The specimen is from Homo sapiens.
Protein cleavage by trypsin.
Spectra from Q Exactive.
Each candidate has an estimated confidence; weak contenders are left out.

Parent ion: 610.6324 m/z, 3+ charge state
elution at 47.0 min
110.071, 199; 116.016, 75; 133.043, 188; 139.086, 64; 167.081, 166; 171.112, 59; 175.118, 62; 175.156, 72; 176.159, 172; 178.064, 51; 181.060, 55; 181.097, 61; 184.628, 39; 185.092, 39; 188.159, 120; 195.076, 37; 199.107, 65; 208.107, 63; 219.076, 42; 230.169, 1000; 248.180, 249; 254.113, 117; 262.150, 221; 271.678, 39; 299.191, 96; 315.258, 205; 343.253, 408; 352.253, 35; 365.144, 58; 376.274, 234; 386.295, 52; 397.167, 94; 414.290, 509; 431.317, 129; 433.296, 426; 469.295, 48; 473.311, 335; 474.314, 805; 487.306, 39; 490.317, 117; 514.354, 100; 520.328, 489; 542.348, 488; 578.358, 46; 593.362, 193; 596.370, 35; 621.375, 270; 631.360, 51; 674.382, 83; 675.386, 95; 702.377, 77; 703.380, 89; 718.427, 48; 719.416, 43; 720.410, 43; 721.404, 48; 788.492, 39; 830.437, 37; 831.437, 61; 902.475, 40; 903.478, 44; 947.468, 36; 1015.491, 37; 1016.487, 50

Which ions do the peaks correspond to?
y1 (376.274) | y2 (433.296) | y3 (520.328) | y4 (621.375) | y5 (718.427) | b1 (343.253) | b2 (414.290) | b3 (542.348) | b4 (702.377) | b5 (830.437) | y7-98 (902.475) | a1 (315.258) | a2 (386.295) | a3 (514.354) | a4 (674.382) | imm. C(cam) (133.043) | tag ion (230.169) | y7-98 M+1 (903.478)

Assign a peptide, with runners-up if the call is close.
1. (tmt)-IAQC(cam)QDS(ph)PTSGK(tmt), probability 0.99

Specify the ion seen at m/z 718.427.
m/z 718.427: y5, the last 5 residues (PTSGK), charge 1+.

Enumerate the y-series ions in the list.
y1, y2, y3, y4 and y5.

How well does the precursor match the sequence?
theoretical_mz=610.6338; error=-2.3 ppm.

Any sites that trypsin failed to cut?
None present.